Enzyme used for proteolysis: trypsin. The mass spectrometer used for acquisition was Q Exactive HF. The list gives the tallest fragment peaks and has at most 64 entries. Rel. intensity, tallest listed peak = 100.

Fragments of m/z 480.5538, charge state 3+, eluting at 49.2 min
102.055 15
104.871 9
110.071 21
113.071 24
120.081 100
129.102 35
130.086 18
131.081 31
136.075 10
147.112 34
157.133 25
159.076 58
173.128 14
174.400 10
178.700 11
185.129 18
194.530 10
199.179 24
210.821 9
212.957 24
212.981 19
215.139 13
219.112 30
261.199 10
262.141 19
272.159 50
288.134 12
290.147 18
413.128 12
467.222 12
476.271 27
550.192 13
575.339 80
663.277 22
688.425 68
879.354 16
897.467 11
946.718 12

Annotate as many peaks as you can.
  147.112 y1 +K
  262.141 y2 +D
  413.128 y3 +C(+47.98)
  550.192 y4 +H
  663.277 y5 +L
  879.354 y7 +SE
  159.076 b2 +GT
  129.102 y1-H2O
  130.086 y1-NH3
  288.134 b3-H2O
  131.081 a2
  272.159 internal ALS
  290.147 internal FAA
  467.222 internal SELH
  102.055 immonium E
  110.071 immonium H
  120.081 immonium F

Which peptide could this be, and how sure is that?
1) GTFAALSELHC(+47.98)DK: 90%

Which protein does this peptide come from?
Hemoglobin subunit beta (HBB, P02070), residues 82 to 94.

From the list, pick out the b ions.
b2.